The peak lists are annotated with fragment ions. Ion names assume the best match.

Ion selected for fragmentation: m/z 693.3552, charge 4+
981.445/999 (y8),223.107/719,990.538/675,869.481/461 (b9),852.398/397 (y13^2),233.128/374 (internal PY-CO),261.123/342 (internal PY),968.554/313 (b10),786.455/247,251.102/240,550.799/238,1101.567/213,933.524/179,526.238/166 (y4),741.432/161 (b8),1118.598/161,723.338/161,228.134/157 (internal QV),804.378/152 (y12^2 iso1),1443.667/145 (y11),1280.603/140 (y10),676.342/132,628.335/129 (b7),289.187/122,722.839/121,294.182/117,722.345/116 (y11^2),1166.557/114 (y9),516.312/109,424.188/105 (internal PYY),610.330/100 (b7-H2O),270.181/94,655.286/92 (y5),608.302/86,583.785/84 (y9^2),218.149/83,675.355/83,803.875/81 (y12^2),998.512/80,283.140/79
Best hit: KVGANASLQVVPYYNK(cam)PTQEGMYR (highly likely)
Modified residues: carbamidomethylation on K16; Chemical formula: C123H192N34O37S; Theoretical neutral mass: 2769.3908 Da; Mass error: +0.3 ppm; Backbone bonds with an ion: 12 of 23; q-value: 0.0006; Measured neutral mass: 2769.392 Da

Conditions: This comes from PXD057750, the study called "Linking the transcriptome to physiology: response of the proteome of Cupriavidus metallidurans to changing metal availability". The sample was taken from Cupriavidus metallidurans CH34. Recorded for this sample: medium: Tris-buffered mineral salt medium with sodium gluconate. Proteins were digested with trypsin. Instrument = Orbitrap Exploris 480; fragmentation = HCD.